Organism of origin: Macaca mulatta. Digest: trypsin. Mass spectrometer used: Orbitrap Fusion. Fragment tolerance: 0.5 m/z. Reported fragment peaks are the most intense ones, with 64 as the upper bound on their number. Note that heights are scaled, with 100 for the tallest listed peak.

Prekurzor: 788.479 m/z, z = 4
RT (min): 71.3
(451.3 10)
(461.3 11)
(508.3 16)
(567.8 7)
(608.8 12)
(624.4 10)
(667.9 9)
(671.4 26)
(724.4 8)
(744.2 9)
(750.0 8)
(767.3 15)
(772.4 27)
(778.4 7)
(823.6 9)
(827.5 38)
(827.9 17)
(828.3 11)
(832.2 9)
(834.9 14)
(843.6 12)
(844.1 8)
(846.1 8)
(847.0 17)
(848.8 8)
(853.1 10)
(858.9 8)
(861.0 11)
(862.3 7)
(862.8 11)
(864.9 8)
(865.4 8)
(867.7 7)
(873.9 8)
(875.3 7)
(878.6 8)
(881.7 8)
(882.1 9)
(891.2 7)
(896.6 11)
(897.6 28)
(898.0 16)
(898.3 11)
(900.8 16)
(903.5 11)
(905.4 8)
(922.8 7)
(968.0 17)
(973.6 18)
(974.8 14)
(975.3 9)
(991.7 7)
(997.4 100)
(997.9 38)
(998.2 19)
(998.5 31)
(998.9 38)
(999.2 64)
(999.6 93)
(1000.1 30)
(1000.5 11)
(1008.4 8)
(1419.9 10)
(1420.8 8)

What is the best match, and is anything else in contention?
(tmtpro)-GVPK(tmtpro)GSISIQTEEK(tmtpro)IYGK(tmtpro) (secure)

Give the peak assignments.
451.3 [y1+], 508.3 [y2+], 671.4 [y3+], 865.4 [y15+++], 461.3 [b2+], 567.8 [b6++], 624.4 [b7++], 667.9 [b8++], 724.4 [b9++], 903.5 [b12++], 968.0 [b13++], 827.5 [b15+++], 882.1 [b16+++], 973.6 [b4-NH3+]

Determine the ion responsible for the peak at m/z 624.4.
The signal at m/z 624.4 corresponds to b7++, namely the first 7 residues (GVPKGSI), charge 2+.